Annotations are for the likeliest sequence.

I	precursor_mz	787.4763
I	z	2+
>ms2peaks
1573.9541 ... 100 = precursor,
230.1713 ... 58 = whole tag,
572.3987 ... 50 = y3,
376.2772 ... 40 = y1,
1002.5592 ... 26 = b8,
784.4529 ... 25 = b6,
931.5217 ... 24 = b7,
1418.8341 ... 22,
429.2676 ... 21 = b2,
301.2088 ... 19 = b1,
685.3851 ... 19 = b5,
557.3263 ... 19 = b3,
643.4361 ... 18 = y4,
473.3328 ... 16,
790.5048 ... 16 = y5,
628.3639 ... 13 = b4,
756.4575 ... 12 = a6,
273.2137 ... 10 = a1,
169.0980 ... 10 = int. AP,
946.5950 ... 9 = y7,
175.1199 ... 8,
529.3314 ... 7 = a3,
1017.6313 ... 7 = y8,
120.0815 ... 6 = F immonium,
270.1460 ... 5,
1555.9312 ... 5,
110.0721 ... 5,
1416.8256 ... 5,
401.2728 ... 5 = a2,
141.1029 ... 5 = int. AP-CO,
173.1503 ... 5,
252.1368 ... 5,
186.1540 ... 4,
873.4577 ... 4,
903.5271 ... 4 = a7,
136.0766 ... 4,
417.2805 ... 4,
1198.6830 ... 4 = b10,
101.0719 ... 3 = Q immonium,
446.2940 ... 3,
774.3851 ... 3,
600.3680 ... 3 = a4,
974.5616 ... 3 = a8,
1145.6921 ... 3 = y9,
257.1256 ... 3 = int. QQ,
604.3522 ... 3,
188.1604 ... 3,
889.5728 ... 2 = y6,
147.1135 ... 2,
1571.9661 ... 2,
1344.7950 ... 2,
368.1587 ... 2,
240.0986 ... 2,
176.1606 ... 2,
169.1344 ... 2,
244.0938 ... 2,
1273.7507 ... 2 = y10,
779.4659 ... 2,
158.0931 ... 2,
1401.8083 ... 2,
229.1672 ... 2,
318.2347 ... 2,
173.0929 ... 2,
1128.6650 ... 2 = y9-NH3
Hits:
1. [TMT6plex]-AQQAGVFAPVK[TMT6plex]	confident, 99%
Mods: a TMT 6/10/11-plex tag on the N-terminus and a TMT 6/10/11-plex tag on K11
Molecular formula: C67[13C]8H122N16[15N]2O18
Error: -0.8 ppm
Intensity explained: 81%
From protein: ABC-type transporter, periplasmic component: FeTfamily (H16_A0759, Q0KDL4)
Protein's organism: Cupriavidus necator
Observed mass: 1572.938 Da

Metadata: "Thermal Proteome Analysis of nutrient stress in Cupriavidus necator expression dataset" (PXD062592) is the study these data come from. Sampled organism(s): Cupriavidus necator H16. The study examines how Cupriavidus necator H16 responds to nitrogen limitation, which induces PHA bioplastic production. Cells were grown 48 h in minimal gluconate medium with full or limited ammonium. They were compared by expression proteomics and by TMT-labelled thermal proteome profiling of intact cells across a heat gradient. Cleavage enzyme: trypsin. Source instrument: Q Exactive. Multiply charged fragments may be listed at their singly charged m/z, since the data were charge-deconvoluted.